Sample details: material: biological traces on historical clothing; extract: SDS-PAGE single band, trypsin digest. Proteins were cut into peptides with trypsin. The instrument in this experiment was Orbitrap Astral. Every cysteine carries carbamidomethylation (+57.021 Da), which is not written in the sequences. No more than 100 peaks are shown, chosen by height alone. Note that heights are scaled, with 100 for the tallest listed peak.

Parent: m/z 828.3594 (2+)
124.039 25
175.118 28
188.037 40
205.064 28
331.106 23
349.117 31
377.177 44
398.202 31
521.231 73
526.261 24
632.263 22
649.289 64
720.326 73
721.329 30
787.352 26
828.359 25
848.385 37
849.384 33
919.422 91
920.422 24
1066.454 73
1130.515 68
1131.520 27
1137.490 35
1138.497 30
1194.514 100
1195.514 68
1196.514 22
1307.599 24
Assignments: 175.118 = y1 +R | 377.177 = y3 +SD | 521.231 = y5 +GS | 649.289 = y6 +Q | 720.326 = y7 +A | 848.385 = y8 +Q | 919.422 = y9 +A | 1066.454 = y10 +M(+15.99) | 1137.490 = y11 +A | 1194.514 = y12 +G | 1307.599 = y13 +L | 205.064 = b2 +GM(+15.99) | 349.117 = b4 +GS | 632.263 = y6-NH3 | 1130.515 = y12-CH4SO | 331.106 = b4-H2O | 398.202 = b5-CH4SO | 526.261 = b7-CH4SO | 828.359 = precursor++ | 721.329 = y7 isotope | 849.384 = y8 isotope | 920.422 = y9 isotope | 1131.520 = y12-CH4SO isotope | 1138.497 = y11 isotope | 1195.514 = y12 isotope | 1196.514 = y12 2nd isotope
Rank 1: GM(+15.99)GSLGAM(+15.99)AQAQGSSDR
How sure: 98%
Formula: C62H106N22O27S2; Monoisotopic mass: 1654.7039 Da; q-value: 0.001; Residues whose order the peaks leave open: G1-M2, G3-S4, G13-S14, S15-D16